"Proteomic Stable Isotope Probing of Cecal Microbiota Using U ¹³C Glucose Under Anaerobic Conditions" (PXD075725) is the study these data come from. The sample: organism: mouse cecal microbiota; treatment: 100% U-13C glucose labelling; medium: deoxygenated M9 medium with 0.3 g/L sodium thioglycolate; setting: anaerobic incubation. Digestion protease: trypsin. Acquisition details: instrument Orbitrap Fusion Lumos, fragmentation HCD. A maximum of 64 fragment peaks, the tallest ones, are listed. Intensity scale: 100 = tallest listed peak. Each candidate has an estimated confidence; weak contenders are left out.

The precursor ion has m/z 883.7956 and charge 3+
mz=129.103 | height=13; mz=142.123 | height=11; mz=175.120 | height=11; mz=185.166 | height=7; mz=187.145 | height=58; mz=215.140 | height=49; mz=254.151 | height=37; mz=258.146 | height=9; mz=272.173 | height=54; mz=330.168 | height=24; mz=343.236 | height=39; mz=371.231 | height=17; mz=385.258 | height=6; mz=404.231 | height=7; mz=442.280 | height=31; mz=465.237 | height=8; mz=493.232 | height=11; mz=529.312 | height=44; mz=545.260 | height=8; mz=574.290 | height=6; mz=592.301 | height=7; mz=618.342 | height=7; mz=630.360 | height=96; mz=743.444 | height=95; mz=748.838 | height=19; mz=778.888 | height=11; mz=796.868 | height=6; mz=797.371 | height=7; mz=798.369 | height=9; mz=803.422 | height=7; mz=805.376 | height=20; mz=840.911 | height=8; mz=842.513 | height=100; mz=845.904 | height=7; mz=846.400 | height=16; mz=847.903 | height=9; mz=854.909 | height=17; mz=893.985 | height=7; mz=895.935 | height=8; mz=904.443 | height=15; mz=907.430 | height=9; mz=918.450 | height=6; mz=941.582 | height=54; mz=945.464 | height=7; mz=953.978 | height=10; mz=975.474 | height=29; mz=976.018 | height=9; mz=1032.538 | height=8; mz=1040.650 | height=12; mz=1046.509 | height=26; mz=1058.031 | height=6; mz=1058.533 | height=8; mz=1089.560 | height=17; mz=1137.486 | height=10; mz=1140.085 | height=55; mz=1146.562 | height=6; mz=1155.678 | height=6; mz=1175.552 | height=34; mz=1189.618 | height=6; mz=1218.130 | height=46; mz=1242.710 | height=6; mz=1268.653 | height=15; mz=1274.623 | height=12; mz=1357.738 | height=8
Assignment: ITGVTNNYEATKDSDVVVITSGIPR
Estimated probability: 99%
Modifications: none; Molecular formula: C114H189N31O41; Theoretical neutral mass: 2648.3657 Da; Matched intensity: 75%; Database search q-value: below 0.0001; Observed mass: 2648.365 Da; Stretches of unproven order: G3-V4, N7-Y8, E9-K12
Fragment matches: 175.120 (y1), 272.173 (y2), 385.258 (y3), 442.280 (y4), 529.312 (y5), 630.360 (y6), 743.444 (y7), 842.513 (y8), 941.582 (y9), 1040.650 (y10), 1155.678 (y11), 1242.710 (y12), 1357.738 (y13), 893.985 (y17^2), 1032.538 (y19^2), 1089.560 (y20^2), 1140.085 (y21^2), 1218.130 (y23^2), 1268.653 (y24^2), 215.140 (b2), 371.231 (b4), 805.376 (b15^2), 854.909 (b16^2), 904.443 (b17^2), 953.978 (b18^2), 1189.618 (b23^2), 254.151 (b3-18), 846.400 (b8-17), 796.868 (b15-17^2), 845.904 (b16-18^2), 895.935 (b17-17^2), 945.464 (b18-17^2), 187.145 (a2), 343.236 (a4), 258.146 (int TGV), 797.371 (b15-17^2 iso1)